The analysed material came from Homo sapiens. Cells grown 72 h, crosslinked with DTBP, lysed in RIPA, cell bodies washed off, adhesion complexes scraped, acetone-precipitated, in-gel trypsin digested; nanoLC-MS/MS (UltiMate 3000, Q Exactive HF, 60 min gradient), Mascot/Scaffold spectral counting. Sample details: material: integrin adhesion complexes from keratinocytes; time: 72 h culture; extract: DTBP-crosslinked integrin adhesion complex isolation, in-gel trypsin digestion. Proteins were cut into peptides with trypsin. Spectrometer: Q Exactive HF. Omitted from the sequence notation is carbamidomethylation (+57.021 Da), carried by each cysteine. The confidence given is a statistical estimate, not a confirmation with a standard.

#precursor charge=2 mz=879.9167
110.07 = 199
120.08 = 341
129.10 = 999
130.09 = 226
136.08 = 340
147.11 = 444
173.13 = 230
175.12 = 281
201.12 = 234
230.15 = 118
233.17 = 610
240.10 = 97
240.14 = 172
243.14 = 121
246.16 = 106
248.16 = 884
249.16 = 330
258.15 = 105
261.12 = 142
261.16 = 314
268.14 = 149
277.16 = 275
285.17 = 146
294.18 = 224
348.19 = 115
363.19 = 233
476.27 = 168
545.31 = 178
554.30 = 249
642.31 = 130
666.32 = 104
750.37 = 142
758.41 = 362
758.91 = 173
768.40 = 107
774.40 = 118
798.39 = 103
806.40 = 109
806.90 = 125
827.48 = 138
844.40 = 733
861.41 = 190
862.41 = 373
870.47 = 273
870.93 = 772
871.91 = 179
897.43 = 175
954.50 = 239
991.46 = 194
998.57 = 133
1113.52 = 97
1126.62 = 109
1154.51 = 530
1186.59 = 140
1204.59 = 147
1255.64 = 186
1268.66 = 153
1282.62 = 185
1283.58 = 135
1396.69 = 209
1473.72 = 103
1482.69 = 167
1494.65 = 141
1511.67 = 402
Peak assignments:
* 175.12 = y1 +R
* 246.16 = y2 +A
* 545.31 = y5 +VAE
* 862.41 = y7 +W(ox)D
* 991.46 = y8 +E
* 1154.51 = y9 +Y
* 1282.62 = y10 +K
* 1482.69 = y12 +AE
* 798.39 = y13++ +L
* 277.16 = b2 +YL
* 348.19 = b3 +A
* 768.40 = b6 +EKY
* 897.43 = b7 +E
* 642.31 = y6-H2O
* 844.40 = y7-H2O
* 249.16 = a2
* 870.93 = prec-H2O++
* 136.08 = Imm-Y
First choice: YLAEKYEW(ox)DVAEAR
Match confidence: 0.75
Could also be: none in contention
Observed mass: 1757.819 Da